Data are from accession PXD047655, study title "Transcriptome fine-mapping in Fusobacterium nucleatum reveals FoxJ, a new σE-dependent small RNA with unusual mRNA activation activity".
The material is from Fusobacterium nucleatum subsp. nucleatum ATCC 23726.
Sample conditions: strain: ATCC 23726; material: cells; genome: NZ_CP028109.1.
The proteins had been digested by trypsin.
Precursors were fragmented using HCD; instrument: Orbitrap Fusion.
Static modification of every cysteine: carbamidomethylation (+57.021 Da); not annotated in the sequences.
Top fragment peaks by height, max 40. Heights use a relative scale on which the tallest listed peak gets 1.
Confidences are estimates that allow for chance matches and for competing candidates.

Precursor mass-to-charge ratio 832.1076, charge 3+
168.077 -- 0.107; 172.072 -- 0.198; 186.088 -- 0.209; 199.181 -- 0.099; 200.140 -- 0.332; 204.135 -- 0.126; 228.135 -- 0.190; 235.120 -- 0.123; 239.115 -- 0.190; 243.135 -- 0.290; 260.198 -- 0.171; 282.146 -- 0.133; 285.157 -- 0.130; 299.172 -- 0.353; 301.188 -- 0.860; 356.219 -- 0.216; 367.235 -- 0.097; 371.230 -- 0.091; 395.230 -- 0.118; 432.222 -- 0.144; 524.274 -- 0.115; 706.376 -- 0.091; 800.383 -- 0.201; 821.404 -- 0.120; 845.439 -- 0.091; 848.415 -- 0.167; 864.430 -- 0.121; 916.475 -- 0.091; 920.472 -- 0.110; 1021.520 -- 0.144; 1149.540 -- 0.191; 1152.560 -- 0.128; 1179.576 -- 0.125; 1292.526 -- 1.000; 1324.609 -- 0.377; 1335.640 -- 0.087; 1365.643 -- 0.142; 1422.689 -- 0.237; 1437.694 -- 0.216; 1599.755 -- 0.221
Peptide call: QGILELIKPHADSGETESSIELK
Confidence in the match: good
Formula: C108H180N28O39
Calculated mass: 2493.2962 Da
Precursor mass error: +1.9 ppm
Intensity explained: 30%
Bond coverage: 8 of 22
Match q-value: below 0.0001
From protein: Outer membrane autotransporter barrel domain protein (HMPREF0397_1639, D5REK4)
Position in protein: 643-665
Organism: Fusobacterium nucleatum
Order not shown by the fragments: Q1-G2, L4-I7, P9-H10, A11-D12, S13-T16, E17-E21, L22-K23
Assigned peaks:
168.077: b_2-H2O
186.088: b_2
260.198: y_2
282.146: b_3-NH3
299.172: b_3
356.219: int ILE
371.230: y_3-H2O
395.230: b_4-NH3
524.274: b_5-NH3
800.383: y_15²⁺
845.439: b_16²⁺
864.430: y_16²⁺
1179.576: y_11
1365.643: y_13
1599.755: y_15